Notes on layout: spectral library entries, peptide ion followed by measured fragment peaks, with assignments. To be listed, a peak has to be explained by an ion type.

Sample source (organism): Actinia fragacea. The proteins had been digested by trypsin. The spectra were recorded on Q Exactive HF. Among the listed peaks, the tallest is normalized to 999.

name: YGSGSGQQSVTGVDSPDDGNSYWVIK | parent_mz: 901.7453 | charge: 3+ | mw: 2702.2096
# M/Z	rel_int	Annotation
101.071	153	Q immonium
129.102	559	y1-H2O
130.086	260	y1-NH3
136.075	826	Y immonium
147.112	549	y1
157.097	191	internal GV
159.091	293	W immonium
185.092	170	internal SP
203.066	181	internal DS
213.087	243	internal PD
258.145	123	internal VTG
260.196	446	y2
328.114	210	internal PDD
359.264	260	y3
373.172	293	internal TGVD
545.343	371	y4
647.307	999	y11++
690.827	157	y12++
708.406	172	y5
765.314	190	b8
795.436	126	y6
834.334	149	b9-H2O
852.343	136	b9
933.408	279	b10-H2O
951.414	127	b10
966.504	353	y8
1081.528	328	y9
1091.474	225	b12-H2O
1109.486	224	b12
1196.551	459	y10
1293.608	990	y11
1323.580	157	b14
1380.644	239	y12
1477.657	179	y13-H2O
1495.664	408	y13
Match probability: 99%